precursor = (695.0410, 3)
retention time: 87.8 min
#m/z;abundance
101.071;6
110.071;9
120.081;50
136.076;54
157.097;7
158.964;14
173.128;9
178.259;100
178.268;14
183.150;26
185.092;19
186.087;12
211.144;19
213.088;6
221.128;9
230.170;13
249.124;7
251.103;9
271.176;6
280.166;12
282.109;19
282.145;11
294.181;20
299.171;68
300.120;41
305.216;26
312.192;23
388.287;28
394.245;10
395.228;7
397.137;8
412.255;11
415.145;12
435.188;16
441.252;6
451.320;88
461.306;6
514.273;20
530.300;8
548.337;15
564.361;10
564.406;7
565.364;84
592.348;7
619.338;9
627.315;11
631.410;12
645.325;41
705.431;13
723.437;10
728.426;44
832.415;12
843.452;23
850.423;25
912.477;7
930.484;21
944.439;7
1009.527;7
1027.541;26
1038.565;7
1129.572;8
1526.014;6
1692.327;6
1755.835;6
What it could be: {"QGLLPLTFADPSDYNK(+304.21)": "very high, 99%"}
Precursor mass error: +2.6 ppm | Backbone bonds with an ion: 10 of 15 | Protein: Aconitate hydratase, mitochondrial (Aco2, Q99KI0) | Location: 702-717 | Organism: Mus musculus | Neutral mass: 2082.101 Da
Peak labels:
101.071	a1
120.081	immonium F
136.076	immonium Y
157.097	int(PS-CO)
183.150	int(LP-CO)
185.092	int(PS)
186.087	b2
211.144	int(LP)
213.088	int(DP)
221.128	int(TF-CO)
249.124	int(TF)
271.176	a3
282.109	int(DPS-H2O)
282.145	b3-NH3
294.181	int(PLT-H2O)
299.171	b3
300.120	int(DPS)
305.216	whole tag
312.192	int(PLT)
394.245	b4-H2O
395.228	b4-NH3
412.255	b4
415.145	int(DPSD)
435.188	int(TFAD)
451.320	y1
514.273	y6++
530.300	int(PLTFA)
548.337	y2-NH3
565.364	y2
645.325	int(PLTFAD)
705.431	b7-H2O
723.437	b7
728.426	y3
843.452	y4
912.477	y5-H2O
930.484	y5
1009.527	y6-H2O
1027.541	y6
1038.565	b10-H2O

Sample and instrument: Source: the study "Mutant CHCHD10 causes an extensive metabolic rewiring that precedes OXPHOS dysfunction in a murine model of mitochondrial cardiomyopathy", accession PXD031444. Sample source (organism): Mus musculus. Recorded for this sample: material: heart. The peptides come from proteins digested with trypsin. Acquired on Orbitrap Fusion Lumos with HCD.